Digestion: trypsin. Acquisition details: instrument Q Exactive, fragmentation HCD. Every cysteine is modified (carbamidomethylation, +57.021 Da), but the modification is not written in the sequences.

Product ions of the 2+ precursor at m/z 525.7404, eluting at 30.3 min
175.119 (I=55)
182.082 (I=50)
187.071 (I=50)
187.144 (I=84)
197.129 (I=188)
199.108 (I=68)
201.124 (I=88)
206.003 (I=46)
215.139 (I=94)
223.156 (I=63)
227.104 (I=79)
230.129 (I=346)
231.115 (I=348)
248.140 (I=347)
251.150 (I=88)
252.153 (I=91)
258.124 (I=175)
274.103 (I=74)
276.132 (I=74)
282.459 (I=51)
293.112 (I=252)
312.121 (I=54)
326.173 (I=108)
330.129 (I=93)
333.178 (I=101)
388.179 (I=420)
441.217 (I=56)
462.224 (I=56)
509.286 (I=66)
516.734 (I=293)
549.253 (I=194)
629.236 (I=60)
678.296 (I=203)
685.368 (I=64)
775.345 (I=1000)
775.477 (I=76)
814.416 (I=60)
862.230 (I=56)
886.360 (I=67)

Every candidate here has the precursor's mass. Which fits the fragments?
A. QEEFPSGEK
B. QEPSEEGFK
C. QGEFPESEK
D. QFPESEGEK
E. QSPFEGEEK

Option D, QFPESEGEK.

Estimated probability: 0.99
Fragment annotation:
ion	m/z
y3	333.178
y4	462.224
y5	549.253
y6	678.296
y7	775.345
y7²⁺	388.179
b2	276.132
b2-H2O	258.124
b8-H2O	886.360
a2	248.140
precursor-H2O²⁺	516.734
internal EG	187.071
internal PE-CO	199.108
internal PE	227.104
internal SEG	274.103